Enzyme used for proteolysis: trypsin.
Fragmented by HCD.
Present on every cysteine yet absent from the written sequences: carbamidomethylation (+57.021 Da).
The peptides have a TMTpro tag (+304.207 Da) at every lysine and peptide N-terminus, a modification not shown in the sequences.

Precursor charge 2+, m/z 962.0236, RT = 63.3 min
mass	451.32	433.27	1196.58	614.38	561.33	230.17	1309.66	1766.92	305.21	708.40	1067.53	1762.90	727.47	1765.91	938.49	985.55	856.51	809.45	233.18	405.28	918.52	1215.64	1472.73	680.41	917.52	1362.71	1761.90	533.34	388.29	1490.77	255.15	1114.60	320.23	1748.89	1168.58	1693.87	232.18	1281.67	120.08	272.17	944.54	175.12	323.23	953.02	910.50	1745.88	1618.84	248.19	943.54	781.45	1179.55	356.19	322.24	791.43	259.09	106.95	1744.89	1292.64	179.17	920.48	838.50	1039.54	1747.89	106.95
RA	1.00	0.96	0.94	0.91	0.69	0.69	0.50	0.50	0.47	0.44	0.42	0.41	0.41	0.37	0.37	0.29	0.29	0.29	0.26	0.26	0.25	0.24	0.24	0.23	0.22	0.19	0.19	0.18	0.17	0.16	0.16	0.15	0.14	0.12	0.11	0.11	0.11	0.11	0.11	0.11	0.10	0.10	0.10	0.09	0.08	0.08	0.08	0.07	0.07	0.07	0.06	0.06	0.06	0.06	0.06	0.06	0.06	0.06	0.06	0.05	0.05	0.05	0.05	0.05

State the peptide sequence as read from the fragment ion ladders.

Precursor (2+) at m/z 962.0236: neutral mass 1922.033 Da.

y ladder (C-terminus first), start = water + proton (19.018):
y1 451.32: +432.30 = K(+304.21)
y2 614.38: +163.06 = Y
y3 727.47: +113.09 = L/I
y4 856.51: +129.04 = E
y5 985.55: +129.04 = E
y6 1114.60: +129.05 = E
y7 1215.64: +101.04 = T
y8 1362.71: +147.07 = F
y9 1490.77: +128.06 = Q
Remainder from the last y ion to MH+: 432.27 = Q with the terminal +304.21

Take a proton (1.007) as the start and read the b series from the N-terminus:
b1 433.27: +432.26 = Q with the terminal +304.21
b2 561.33: +128.06 = Q
b3 708.40: +147.07 = F
b4 809.45: +101.05 = T
b5 938.49: +129.04 = E
b6 1067.53: +129.04 = E
b7 1196.58: +129.05 = E
b8 1309.66: +113.08 = L/I
b9 1472.73: +163.07 = Y
Remainder from the last b ion to MH+ minus water: 432.30 = K(+304.21)

The spectrum is assigned to QQFTEEEIYK, calculated mass 1922.028 Da. Telling L from I takes more than these masses.

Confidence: confident
Peak labels: 451.32: y1; 614.38: y2; 727.47: y3; 856.51: y4; 985.55: y5; 1114.60: y6; 1215.64: y7; 1362.71: y8; 1490.77: y9; 433.27: b1; 561.33: b2; 708.40: b3; 809.45: b4; 938.49: b5; 1067.53: b6; 1196.58: b7; 1309.66: b8; 1472.73: b9; 838.50: y4-H2O; 791.43: b4-H2O; 920.48: b5-H2O; 1179.55: b7-NH3; 1292.64: b8-NH3; 405.28: a1; 533.34: a2; 680.41: a3; 781.45: a4; 910.50: a5; 1039.54: a6; 1168.58: a7; 1281.67: a8; 953.02: prec-H2O^2; 259.09: int EE; 120.08: F immonium; 305.21: cleaved tag